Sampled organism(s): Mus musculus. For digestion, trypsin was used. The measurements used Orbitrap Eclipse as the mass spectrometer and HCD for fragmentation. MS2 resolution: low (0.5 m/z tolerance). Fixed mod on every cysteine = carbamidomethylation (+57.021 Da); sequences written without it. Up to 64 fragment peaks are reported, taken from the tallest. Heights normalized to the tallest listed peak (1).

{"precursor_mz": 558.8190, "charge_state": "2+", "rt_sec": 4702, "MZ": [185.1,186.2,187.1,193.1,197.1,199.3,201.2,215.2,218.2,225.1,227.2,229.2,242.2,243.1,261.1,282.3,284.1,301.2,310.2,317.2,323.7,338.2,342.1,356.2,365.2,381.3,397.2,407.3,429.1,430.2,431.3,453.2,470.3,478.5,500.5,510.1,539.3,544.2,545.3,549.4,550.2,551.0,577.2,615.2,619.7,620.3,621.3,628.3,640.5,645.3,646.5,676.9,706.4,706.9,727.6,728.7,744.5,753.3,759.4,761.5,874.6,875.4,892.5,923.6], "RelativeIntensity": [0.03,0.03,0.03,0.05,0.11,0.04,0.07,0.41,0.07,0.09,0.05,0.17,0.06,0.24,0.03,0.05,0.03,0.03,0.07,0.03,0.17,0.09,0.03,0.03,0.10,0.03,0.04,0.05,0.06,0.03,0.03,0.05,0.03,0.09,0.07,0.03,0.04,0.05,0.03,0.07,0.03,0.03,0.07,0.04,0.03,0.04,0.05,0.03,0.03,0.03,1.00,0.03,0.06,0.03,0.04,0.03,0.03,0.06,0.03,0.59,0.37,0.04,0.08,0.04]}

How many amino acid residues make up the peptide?
Length: 10 residues.

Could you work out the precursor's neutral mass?
1115.623 Da. Working: subtract the proton mass 1.00728 from the m/z, then multiply by 2.

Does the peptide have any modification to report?
No, none to report.

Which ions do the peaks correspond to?
y2 +AK at 218.2; y3 +F at 365.2; y4 +L at 478.5; y5 +A at 549.4; y6 +P at 646.5; y6^2+ at 323.7; y7 +D at 761.5; y8 +I at 874.6; b2 +EL at 243.1; b3 +I at 356.2; y2-17 at 201.2; y7-17 at 744.5; b2-18 at 225.1; b3-18 at 338.2; b6-18 at 621.3; a2 at 215.2; y8 13C at 875.4

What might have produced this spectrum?
ELIDPALFAK [99%]

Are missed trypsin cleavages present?
The peptide contains none.

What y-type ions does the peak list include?
y2, y3, y4, y5, y6, y7 and y8.

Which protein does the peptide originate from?
Splicing regulator SDE2 (Sde2, Q8K1J5), residues 432 to 441.

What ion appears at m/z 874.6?
The ion observed at m/z 874.6 is y8. It represents the last 8 residues (IDPALFAK), charge 1+.